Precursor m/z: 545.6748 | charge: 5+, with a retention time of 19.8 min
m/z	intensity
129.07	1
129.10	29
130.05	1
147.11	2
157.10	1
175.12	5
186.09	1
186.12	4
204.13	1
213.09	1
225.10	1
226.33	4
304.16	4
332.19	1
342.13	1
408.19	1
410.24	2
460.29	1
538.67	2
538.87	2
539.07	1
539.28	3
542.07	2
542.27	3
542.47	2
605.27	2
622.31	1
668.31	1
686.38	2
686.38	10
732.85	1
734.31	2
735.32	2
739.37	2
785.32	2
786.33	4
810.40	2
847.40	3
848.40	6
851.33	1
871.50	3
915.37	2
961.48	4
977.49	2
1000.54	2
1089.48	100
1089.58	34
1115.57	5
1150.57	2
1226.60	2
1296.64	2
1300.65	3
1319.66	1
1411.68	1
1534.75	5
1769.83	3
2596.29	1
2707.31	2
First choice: QGKLEEAAKPDEQGQDEGKPEKQGK (secure)
Monoisotopic mass: 2723.3362 Da
Error: +0.5 ppm
Matched intensity: 32%
Bonds covered: 14 of 24
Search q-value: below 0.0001
Source protein: Transcription elongation factor A like 3 (Tceal6, M0RBL8)
Species: Rattus norvegicus
Neutral mass: 2723.338 Da
Identified fragments: y1-18 129.10 | y1 147.11 | b2 186.09 | y2-18 186.12 | y2 204.13 | y3 332.19 | internal PDE 342.13 | b4-17 410.24 | y4 460.29 | b5-17 539.28 | precursor-18(5+) 542.07 | precursor-17(5+) 542.27 | precursor-17(5+)+i 542.47 | y11(2+) 622.31 | y6 686.38 | b14-17(2+) 732.85 | b7-17 739.37 | b8-17 810.40 | y8 871.50 | y9 1000.54 | y10 1115.57 | b11-17 1150.57 | y11-17 1226.60 | b12 1296.64 | y12 1300.65 | y13-17 1411.68 | y16 1769.83 | y24 2596.29

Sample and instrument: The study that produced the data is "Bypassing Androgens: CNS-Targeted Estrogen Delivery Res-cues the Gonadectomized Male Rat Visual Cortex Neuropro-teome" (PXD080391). The biological material was derived from Rattus norvegicus. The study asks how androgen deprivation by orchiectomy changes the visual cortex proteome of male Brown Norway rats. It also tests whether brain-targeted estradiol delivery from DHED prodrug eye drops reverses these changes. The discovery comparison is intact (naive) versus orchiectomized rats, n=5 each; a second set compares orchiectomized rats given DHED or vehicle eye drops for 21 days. The sample: strain: Brown Norway; material: visual cortex. Digestion protease: trypsin. MS used: Orbitrap Exploris 480.